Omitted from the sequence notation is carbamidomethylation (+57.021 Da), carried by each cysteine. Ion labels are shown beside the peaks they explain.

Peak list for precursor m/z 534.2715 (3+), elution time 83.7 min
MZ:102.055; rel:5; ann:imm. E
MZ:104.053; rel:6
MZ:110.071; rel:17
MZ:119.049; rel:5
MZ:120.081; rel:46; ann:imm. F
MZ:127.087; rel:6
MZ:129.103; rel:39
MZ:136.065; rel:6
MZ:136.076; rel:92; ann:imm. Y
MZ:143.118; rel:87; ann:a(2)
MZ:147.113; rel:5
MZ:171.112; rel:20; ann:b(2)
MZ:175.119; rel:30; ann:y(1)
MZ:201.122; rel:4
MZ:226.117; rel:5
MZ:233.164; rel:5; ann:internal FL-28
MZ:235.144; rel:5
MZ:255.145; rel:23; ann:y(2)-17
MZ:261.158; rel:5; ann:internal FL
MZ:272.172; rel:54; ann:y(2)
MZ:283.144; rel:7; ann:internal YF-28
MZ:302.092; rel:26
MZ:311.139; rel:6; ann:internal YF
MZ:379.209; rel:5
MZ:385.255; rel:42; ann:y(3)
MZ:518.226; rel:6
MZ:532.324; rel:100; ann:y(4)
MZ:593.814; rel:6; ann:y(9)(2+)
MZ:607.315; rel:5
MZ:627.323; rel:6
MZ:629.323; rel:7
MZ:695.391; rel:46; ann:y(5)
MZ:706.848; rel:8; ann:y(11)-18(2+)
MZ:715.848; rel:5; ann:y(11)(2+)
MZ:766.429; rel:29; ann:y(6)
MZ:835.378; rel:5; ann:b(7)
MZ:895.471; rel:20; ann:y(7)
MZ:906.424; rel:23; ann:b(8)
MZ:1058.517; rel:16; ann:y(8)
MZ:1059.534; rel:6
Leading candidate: GLEDKYEAYFLPR (99%)
Monoisotopic mass: 1599.7933 Da
Share of listed intensity explained: 81%
Bond coverage: 10 of 12
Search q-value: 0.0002
Neutral mass: 1599.793 Da
Order not fixed by the main ion series: G1-L2, E3-D4

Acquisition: Taxonomy: Arabidopsis thaliana. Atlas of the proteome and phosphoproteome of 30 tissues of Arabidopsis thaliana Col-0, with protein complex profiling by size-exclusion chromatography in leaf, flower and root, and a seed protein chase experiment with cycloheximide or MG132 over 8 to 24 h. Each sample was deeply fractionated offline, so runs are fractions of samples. Conditions of this sample: strain: Columbia-0; genotype: wild type. For digestion, trypsin was used. MS/MS on Q Exactive HF, fragmentation by HCD.